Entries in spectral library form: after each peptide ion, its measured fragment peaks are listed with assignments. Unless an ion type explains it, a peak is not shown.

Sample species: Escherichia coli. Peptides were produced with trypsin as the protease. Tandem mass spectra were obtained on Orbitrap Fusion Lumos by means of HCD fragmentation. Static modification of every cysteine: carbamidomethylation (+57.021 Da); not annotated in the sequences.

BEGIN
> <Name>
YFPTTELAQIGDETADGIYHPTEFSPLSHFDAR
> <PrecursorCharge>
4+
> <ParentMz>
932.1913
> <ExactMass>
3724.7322
ProductMz;rel. int. [%];label
246.157;12;y2
283.145;14;a2
311.140;9;b2
313.188;2;LAQ internal
429.199;5;PTTE internal
471.745;2;y8(2+)
542.284;4;PTTEL internal
613.321;4;PTTELA internal
645.312;2;y5
658.657;2;y17(3+)
732.345;2;y6
739.332;2;b6
752.367;5;y13(2+)
820.897;3;y14(2+)
835.718;2;y22(3+)
852.417;4;b7
854.660;52;y31(4+)
854.725;10;y23(3+)
854.910;100;y31(4+) iso1
855.161;83;y31(4+) iso2
892.419;6;y24(3+)
902.428;4;y15(2+)
923.446;3;b8
927.689;3;precursor-H2O(4+)
927.941;6;precursor-NH3(4+)
928.191;7;precursor-NH3(4+) iso1
935.106;5;y25(3+)
942.482;4;y8
958.785;5;y26(3+)
987.481;7;y17(2+)
996.479;3;y27(3+)
1039.493;2;y28(3+)
1044.994;6;y18(2+)
1051.512;4;b9
1073.176;2;y29(3+)
1080.513;7;y19(2+)
1131.037;5;y20(2+)
1139.210;19;y31(3+)
1164.595;3;b10
1176.583;2;y10
1195.559;3;y21(2+)
1253.073;4;y22(2+)
1281.583;17;y23(2+)
1338.125;6;y24(2+)
1393.645;3;y25-NH3(2+)
1437.673;2;y26(2+)
1503.726;6;y13
END
Certainty: 99%

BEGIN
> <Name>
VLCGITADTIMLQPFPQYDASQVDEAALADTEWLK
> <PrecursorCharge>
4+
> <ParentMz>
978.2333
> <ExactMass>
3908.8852
ProductMz;rel. int. [%];label
217.134;11;PF-CO internal
226.119;10;QP internal
242.150;19;LQ internal
245.129;7;PF internal
260.198;14;y2
373.191;17;b3
446.278;22;y3
504.210;9;PQYD internal
543.298;18;b5
575.248;7;PQYDA internal
575.320;10;y4
676.369;16;y5
748.334;8;PFPQYD internal
791.396;48;y6
830.411;9;b8
862.433;85;y7
913.448;15;b9-H2O
931.458;18;b9
975.517;50;y8
1026.531;25;b10-H2O
1044.543;38;b10
1046.553;42;y9
1117.030;8;y20-NH3(2+)
1117.592;18;y10
1125.536;34;y20(2+)
1126.037;52;y20(2+) iso1
1157.573;9;b11-H2O
1175.583;41;b11
1246.634;10;y11
1247.597;47;y22(2+)
1248.098;100;y22(2+) iso1
1288.667;18;b12
1361.662;31;y12
1416.728;32;b13
1460.730;9;y13
1660.850;8;b15
1675.820;7;y15
END
Certainty: 99%

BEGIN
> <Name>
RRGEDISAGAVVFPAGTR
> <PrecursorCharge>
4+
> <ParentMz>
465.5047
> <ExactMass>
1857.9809
ProductMz;rel. int. [%];label
175.120;4;y1
251.144;43;y5(2+)
307.655;2;b5(2+)
324.678;15;y6(2+)
333.189;6;y3
404.227;17;y4
453.578;3;b13(3+)
471.743;12;b9(2+)
501.280;91;y5
507.262;61;b10(2+)
556.796;100;b11(2+)
606.331;99;b12(2+)
614.302;2;b5
648.349;23;y6
679.865;22;b13(2+)
747.418;7;y7
1013.514;3;b10
1112.588;2;b11
END
Certainty: 99%